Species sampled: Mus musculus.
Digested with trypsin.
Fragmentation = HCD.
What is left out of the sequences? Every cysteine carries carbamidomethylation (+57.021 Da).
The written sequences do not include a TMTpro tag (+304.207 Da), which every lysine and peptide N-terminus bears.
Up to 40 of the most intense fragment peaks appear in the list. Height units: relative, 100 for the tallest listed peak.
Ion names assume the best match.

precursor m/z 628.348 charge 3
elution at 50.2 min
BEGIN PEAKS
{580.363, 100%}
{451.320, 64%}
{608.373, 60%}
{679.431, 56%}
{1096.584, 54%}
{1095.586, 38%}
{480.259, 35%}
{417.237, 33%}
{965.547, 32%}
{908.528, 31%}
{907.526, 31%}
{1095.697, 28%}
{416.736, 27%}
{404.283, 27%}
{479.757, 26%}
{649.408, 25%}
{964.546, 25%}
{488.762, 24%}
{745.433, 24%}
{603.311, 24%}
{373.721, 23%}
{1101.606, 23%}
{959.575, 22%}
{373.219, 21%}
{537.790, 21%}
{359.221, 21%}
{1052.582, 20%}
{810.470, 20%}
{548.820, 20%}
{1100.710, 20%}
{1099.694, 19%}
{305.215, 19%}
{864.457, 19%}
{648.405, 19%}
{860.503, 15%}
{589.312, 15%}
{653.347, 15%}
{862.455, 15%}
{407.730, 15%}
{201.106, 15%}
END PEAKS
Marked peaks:
mz,ion
305.215,cleaved tag
373.219,b4++
404.283,b1
407.730,b5-H2O++
416.736,b5++
451.320,y1
479.757,b7-H2O++
488.762,b7++
580.363,y2
608.373,b3
679.431,y3
745.433,b4
810.470,y4
907.526,y5
908.528,y5 isotope
964.546,y6
Top hit: VFGHSSGPMVEK - confident, 99%
Mods: only the fixed ones
Calculated mass: 1882.0268 Da
Explained intensity: 50%
Protein match: FUN14 domain-containing protein 1 (Fundc1, Q9DB70)
Position in protein: 36-47
Residues whose order the peaks leave open: F2-G3